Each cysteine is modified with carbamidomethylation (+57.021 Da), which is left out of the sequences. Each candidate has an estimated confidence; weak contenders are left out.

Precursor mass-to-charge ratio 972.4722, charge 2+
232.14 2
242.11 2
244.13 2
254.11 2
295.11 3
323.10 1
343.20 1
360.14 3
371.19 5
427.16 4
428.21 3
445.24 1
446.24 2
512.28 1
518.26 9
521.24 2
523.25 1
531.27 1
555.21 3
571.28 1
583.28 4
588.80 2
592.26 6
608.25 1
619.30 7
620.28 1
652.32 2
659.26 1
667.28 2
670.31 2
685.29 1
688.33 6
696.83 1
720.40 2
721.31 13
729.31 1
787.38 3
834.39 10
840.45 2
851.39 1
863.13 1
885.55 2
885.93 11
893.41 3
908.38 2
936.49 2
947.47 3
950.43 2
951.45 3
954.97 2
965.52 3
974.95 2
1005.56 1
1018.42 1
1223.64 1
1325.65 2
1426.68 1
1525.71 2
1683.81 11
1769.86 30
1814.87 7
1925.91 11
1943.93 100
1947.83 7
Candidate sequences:
#1 SSPVFTSGSFLLESDGTGR (confidence 0.99)
Modified residues: none; Calculated mass: 1942.9272 Da; Mass error: +1.3 ppm; Matched intensity: 62%; Protein match: AsmA-like C-terminal domain-containing protein (Amuc_1639, B2UM15); Taxon: Akkermansia muciniphila; Observed mass: 1942.930 Da; Termini: one end was not made by the enzyme
Fragment ions:
mz,ion
232.14,y2
592.26,y6
721.31,y7
834.39,y8
947.47,y9
1325.65,y13
1426.68,y14
787.38,y15^2
371.19,b4
518.26,b5
619.30,b6
1223.64,b12
1769.86,b18
254.11,b3-H2O
688.33,b7-H2O
244.13,a3
343.20,a4
1943.93,precursor
445.24,int. PVFT

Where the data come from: Origin (species): Akkermansia muciniphila ATCC BAA-835. The sample: strain: ATCC BAA-835; treatment: monoculture; medium: BHI base medium; material: cell pellet; time: 24 h. Protease for the digest: trypsin. The spectra were recorded on timsTOF Pro.